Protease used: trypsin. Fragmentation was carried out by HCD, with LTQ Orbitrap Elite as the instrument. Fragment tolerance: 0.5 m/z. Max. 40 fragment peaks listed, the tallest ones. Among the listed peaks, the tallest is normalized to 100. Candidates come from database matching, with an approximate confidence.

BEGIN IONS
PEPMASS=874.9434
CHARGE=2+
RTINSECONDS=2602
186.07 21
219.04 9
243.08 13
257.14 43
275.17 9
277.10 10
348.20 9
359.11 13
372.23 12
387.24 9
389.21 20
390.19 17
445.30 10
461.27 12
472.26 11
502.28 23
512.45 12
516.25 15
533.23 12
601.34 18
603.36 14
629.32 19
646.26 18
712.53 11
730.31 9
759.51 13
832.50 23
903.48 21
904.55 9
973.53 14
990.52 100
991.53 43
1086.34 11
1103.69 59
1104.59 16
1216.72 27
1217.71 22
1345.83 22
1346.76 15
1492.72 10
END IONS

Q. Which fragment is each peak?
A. 275.17 -> y2 +QK; 389.21 -> y3 +N; 502.28 -> y4 +L; 603.36 -> y5 +T; 832.50 -> y7 +ND; 903.48 -> y8 +A; 990.52 -> y9 +S; 1103.69 -> y10 +I; 1216.72 -> y11 +L; 1345.83 -> y12 +E; 1492.72 -> y13 +F; 186.07 -> b2 +AN; 257.14 -> b3 +A; 533.23 -> b5 +FE; 646.26 -> b6 +L; 759.51 -> b7 +I; 372.23 -> y3-NH3; 973.53 -> y9-NH3; 387.24 -> b4-NH3; 516.25 -> b5-NH3; 629.32 -> b6-NH3; 904.55 -> y8 iso1; 991.53 -> y9 iso1; 1104.59 -> y10 iso1; 1217.71 -> y11 iso1; 1346.76 -> y12 iso1

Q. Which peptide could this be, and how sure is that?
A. ANAFELISANDTLNQK
Confidence: very strong, 99%
Alternatives: none

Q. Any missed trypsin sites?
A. No.

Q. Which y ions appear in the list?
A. y2, y3, y4, y5, y7, y8, y9, y10, y11, y12 and y13.

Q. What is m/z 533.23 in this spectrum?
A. The peak at m/z 533.23 is b5: the first 5 residues (ANAFE), charge 1+.

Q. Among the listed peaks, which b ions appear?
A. b2, b3, b5, b6 and b7.